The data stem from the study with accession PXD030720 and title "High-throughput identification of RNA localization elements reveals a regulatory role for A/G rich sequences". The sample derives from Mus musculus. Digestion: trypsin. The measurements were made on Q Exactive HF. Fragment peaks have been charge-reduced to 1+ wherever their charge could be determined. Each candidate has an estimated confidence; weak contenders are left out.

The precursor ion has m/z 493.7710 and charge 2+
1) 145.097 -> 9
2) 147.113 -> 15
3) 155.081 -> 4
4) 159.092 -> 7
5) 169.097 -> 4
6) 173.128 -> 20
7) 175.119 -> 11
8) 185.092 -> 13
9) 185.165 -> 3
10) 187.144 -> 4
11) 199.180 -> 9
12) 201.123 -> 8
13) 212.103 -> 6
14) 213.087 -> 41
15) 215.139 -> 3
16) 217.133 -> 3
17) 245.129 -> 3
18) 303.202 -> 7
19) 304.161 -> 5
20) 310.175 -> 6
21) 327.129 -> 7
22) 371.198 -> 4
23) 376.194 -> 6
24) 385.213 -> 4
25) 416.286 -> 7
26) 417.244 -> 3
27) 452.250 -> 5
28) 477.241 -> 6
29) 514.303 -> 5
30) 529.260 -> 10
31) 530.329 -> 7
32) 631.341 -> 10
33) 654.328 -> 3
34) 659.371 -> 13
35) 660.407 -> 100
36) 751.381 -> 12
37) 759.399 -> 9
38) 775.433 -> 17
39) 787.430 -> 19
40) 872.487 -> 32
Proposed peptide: GGPDPFLGVK
Chance of being right: 99%
PTMs: none
Calculated mass: 985.5233 Da
Matched intensity: 57%
Bonds covered: 6 of 9
Precursor neutral mass: 985.527 Da
Order not fixed by the main ion series: P5-F6, G8-V9
Explained peaks: [(147.113, "y1"), (303.202, "y3"), (416.286, "y4"), (660.407, "y6"), (775.433, "y7"), (872.487, "y8"), (212.103, "b3"), (327.129, "b4"), (155.081, "GP internal"), (185.092, "PD-CO internal"), (213.087, "PD internal"), (217.133, "PF-CO internal"), (245.129, "PF internal"), (514.303, "PFLGV internal")]